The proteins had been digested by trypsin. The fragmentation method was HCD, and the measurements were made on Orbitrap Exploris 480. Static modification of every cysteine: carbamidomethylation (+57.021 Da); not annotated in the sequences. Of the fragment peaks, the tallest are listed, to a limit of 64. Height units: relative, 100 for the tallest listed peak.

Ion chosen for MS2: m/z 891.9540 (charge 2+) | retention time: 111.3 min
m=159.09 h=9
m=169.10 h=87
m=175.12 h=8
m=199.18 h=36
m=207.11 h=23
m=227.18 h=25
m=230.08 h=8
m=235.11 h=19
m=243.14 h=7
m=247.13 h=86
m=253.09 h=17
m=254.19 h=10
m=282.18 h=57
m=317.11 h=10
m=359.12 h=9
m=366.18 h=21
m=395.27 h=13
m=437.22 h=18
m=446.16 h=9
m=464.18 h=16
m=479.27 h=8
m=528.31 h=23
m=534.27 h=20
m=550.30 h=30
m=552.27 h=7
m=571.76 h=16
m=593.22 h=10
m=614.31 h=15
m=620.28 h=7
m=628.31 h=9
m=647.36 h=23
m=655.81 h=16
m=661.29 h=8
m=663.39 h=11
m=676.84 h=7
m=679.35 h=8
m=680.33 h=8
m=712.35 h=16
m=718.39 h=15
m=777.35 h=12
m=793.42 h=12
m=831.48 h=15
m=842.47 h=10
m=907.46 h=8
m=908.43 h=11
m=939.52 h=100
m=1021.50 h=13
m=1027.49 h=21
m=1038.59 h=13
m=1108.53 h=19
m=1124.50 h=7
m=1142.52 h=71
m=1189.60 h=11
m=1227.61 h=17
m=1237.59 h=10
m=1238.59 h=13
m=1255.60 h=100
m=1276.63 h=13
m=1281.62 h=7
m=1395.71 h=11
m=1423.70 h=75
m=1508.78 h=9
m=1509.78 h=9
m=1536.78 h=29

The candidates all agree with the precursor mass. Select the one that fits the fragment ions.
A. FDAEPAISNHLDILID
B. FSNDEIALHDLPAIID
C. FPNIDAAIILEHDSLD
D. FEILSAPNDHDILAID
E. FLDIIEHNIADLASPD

B fits best.

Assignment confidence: high, 99%
Peak annotations:
- internal PA, 169.10
- internal II-CO, 199.18
- a2, 207.11
- internal II, 227.18
- internal ND, 230.08
- b2, 235.11
- internal EI, 243.14
- y2, 247.13
- internal HD, 253.09
- internal LPA, 282.18
- internal SND, 317.11
- internal NDE, 359.12
- internal LHD, 366.18
- internal LPAI, 395.27
- internal ALHD, 437.22
- internal SNDE, 446.16
- b4, 464.18
- internal LHDL, 479.27
- y5, 528.31
- b10^2+, 571.76
- b5, 593.22
- b11^2+, 628.31
- b12^2+, 676.84
- b13^2+, 712.35
- b7, 777.35
- b9, 1027.49
- b10-H2O, 1124.50
- b10, 1142.52
- a11, 1227.61
- b11-H2O, 1237.59
- b11-NH3, 1238.59
- b11, 1255.60
- a13, 1395.71
- b13, 1423.70
- a14, 1508.78
- a14 iso1, 1509.78
- b14, 1536.78